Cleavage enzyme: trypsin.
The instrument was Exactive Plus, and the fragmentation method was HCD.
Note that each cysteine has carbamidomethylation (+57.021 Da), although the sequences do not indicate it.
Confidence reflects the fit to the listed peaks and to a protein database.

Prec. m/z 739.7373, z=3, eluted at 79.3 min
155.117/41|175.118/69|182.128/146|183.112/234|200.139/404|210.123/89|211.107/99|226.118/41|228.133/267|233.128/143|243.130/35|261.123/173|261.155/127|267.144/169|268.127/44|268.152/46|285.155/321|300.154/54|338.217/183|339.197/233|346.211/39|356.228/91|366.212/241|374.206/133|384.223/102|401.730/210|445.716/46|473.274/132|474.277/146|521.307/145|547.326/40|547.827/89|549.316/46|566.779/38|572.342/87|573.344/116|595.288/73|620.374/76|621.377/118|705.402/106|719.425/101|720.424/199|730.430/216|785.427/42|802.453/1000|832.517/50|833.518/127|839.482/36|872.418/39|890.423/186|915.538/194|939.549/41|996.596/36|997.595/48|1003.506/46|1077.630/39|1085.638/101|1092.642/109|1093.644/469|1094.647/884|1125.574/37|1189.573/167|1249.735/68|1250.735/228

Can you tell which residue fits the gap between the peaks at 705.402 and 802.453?
The step is 97.051; proline (P) has residue mass 97.053 and matches it.

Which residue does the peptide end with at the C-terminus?
Arginine, symbol R.

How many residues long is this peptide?
Peptide length = 20 residues.

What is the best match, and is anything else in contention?
M(ox)LKLDGSELEGILPGVNFLR
How sure: high

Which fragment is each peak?
* 175.118 = y1+
* 549.316 = y4+
* 705.402 = y6+
* 802.453 = y7+
* 401.730 = y7++
* 915.538 = y8+
* 1085.638 = y10+
* 261.123 = b2+
* 890.423 = b8+
* 445.716 = b8++
* 1003.506 = b9+
* 566.779 = b10++
* 1189.573 = b11+
* 595.288 = b11++
* 872.418 = b8-H2O+
* 1125.574 = b11-CH4SO+
* 233.128 = a2+
* 300.154 = int LEG
Another precursor seems to contribute: QVGVPYIVVFLNK (2+), giving b2+ 228.133, y2+ 261.155, b3+ 285.155, b4+ 384.223, y4+ 521.307, y5+ 620.374, y9+ 1092.642